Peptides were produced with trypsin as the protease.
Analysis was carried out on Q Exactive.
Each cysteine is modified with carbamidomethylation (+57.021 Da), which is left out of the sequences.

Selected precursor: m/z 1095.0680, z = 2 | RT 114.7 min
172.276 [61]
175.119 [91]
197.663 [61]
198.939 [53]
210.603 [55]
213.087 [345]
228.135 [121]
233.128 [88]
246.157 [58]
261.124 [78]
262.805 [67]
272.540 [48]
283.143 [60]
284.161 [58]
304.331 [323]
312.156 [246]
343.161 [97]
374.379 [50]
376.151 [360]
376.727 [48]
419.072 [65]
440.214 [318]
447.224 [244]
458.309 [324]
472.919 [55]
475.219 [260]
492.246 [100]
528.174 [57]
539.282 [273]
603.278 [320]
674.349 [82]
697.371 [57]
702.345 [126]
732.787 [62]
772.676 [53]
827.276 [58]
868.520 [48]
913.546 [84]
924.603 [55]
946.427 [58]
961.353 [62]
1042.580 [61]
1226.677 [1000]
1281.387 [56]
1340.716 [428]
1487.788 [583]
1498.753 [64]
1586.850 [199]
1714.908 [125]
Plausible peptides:
1. YPDVQVFNPSEILNDLVAR | confident
PTMs: none; Chemical formula: C99H153N25O31; Monoisotopic mass: 2188.1164 Da; Mass error: +2.3 ppm; Neutral mass: 2188.121 Da; Stretches of unproven order: Y1-P2, P9-S10, I12-D15, L16-V17
Assignments:
172.276 [61] = ?
175.119 [91] = y1
197.663 [61] = ?
198.939 [53] = ?
210.603 [55] = ?
213.087 [345] = int. PD
228.135 [121] = int. VQ
233.128 [88] = a2
246.157 [58] = y2
261.124 [78] = b2
262.805 [67] = ?
272.540 [48] = ?
283.143 [60] = ?
284.161 [58] = ?
304.331 [323] = ?
312.156 [246] = int. PDV
343.161 [97] = int. DVQ
374.379 [50] = ?
376.151 [360] = b3
376.727 [48] = ?
419.072 [65] = ?
440.214 [318] = int. PDVQ
447.224 [244] = a4
458.309 [324] = y4
472.919 [55] = ?
475.219 [260] = b4
492.246 [100] = ?
528.174 [57] = ?
539.282 [273] = int. PDVQV
603.278 [320] = b5
674.349 [82] = a6
697.371 [57] = ?
702.345 [126] = b6
732.787 [62] = ?
772.676 [53] = ?
827.276 [58] = ?
868.520 [48] = ?
913.546 [84] = y8
924.603 [55] = ?
946.427 [58] = b8-NH3
961.353 [62] = ?
1042.580 [61] = y9
1226.677 [1000] = y11
1281.387 [56] = ?
1340.716 [428] = y12
1487.788 [583] = y13
1498.753 [64] = ?
1586.850 [199] = y14
1714.908 [125] = y15